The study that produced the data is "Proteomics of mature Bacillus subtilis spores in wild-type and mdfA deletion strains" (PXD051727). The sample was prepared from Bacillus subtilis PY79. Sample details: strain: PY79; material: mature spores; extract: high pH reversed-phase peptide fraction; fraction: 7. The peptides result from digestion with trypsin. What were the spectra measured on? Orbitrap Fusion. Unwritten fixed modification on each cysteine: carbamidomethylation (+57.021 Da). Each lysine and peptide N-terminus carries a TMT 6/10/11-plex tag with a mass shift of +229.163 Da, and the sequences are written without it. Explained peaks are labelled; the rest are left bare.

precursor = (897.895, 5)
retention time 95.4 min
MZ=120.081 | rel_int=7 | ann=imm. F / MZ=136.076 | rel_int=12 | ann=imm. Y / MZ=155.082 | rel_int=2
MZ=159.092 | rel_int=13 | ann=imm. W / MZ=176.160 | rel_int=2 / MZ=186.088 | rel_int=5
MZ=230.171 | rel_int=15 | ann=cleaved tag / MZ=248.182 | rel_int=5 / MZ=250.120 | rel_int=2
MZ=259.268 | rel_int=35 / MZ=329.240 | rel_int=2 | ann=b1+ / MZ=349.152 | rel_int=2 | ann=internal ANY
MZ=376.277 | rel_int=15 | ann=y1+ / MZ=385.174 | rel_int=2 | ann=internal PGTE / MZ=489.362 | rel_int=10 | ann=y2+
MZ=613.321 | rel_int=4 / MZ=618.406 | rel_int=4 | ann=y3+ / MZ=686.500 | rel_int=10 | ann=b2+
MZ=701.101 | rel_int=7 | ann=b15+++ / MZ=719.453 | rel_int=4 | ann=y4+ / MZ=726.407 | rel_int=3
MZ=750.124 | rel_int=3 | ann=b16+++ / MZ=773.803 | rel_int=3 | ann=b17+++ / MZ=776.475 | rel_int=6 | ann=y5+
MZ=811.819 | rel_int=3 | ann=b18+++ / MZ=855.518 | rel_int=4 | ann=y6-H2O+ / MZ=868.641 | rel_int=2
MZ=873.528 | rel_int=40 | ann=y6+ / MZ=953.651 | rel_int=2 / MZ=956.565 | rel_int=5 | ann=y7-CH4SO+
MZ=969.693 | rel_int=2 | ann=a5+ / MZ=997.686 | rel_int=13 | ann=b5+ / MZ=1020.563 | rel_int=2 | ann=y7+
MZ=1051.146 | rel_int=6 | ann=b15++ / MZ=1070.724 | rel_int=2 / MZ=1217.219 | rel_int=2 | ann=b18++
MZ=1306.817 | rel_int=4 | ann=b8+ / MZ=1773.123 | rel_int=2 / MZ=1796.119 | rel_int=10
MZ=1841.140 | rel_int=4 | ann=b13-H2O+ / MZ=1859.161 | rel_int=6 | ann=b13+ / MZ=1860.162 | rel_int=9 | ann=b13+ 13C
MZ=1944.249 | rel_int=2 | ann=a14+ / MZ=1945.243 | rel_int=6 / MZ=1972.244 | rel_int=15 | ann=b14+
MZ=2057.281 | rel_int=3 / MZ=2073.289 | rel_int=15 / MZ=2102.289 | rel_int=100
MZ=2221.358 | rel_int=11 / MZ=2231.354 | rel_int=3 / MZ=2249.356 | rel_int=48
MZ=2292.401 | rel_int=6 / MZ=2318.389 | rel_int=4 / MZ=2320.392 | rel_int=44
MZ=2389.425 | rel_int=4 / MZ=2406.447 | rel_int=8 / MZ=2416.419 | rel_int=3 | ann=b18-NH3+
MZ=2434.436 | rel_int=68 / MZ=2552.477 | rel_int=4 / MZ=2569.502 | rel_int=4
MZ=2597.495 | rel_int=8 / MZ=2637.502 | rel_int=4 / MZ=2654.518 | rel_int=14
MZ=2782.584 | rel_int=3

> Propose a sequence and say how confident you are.
VKPLTPPDRPVLSIEFANYGQAEWANLM(ox)PGTEIK [firm]

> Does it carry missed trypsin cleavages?
None present.

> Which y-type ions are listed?
y1, y2, y3, y4, y5, y6 and y7.

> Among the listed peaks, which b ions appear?
b1, b2, b5, b8, b13, b14, b15, b16, b17 and b18.